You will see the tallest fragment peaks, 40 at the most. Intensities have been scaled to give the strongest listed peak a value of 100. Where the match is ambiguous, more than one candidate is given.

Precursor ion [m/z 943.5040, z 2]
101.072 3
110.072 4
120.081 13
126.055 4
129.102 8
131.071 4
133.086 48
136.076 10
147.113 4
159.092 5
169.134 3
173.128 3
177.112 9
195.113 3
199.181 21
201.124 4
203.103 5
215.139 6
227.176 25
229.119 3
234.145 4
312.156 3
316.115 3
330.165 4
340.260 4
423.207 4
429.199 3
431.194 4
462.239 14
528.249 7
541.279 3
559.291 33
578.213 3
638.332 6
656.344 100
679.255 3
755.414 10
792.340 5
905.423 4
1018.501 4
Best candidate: LLLTDFDEAIVPPPMSK (prob. 99%)
Modifications: none
Monoisotopic mass: 1884.9907 Da
Bonds covered: 9 of 16
Order not fixed by the main ion series: T4-A9, P14-M15
Fragment ions: 120.081 Imm-F, 129.102 y1-H2O, 147.113 y1, 195.113 internal PP, 199.181 a2, 215.139 internal LT, 227.176 b2, 234.145 y2, 312.156 internal LTD-H2O, 316.115 internal DEA, 330.165 internal LTD, 340.260 b3, 423.207 internal PPPM, 429.199 internal DEAI, 462.239 y4, 541.279 y5-H2O, 559.291 y5, 638.332 y6-H2O, 656.344 y6, 755.414 y7, 1018.501 b9

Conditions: The biological source of the sample is Drosophila melanogaster. Proteins were cut into peptides with trypsin. Spectra were recorded on Q Exactive using HCD fragmentation.